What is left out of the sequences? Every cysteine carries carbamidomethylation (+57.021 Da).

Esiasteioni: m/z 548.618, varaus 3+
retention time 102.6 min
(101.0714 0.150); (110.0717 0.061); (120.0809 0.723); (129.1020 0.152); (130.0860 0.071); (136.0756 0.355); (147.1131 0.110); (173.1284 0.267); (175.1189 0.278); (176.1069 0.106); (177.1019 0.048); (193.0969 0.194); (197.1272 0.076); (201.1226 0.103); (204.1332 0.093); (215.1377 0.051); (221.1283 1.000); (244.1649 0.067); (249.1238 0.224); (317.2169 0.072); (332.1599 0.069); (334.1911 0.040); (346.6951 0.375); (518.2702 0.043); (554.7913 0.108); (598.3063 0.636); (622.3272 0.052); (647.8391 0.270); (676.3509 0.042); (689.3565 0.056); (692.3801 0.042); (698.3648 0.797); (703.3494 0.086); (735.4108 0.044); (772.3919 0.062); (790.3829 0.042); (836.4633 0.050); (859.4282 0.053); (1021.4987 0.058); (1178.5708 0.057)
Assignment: TFTVSSTLDFRVDR
Probability correct: 90%
Chemical formula: C72H114N20O24
Monoisotopic mass: 1642.8315 Da
Bond coverage: 6 of 13
Organism: Mus musculus
Stretches of unproven order: T1-F2, S6-D9, F10-D13
Ions assigned:
| m/z | ion |
|---|---|
| 175.1189 | y1 |
| 692.3801 | y5 |
| 346.6951 | y5++ |
| 554.7913 | y9++ |
| 598.3063 | y10++ |
| 647.8391 | y11++ |
| 698.3648 | y12++ |
| 249.1238 | b2 |
| 790.3829 | y6-NH3 |
| 1178.5708 | y10-NH3 |
| 689.3565 | y12-H2O++ |
| 332.1599 | b3-H2O |
| 221.1283 | a2 |
| 173.1284 | TV-CO internal |
| 197.1272 | TL-H2O internal |
| 201.1226 | TV internal |
| 215.1377 | TL internal |
| 518.2702 | DFRV internal |
| 120.0809 | F immonium |

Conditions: Sample organism: Mus musculus. The peptides come from proteins digested with trypsin.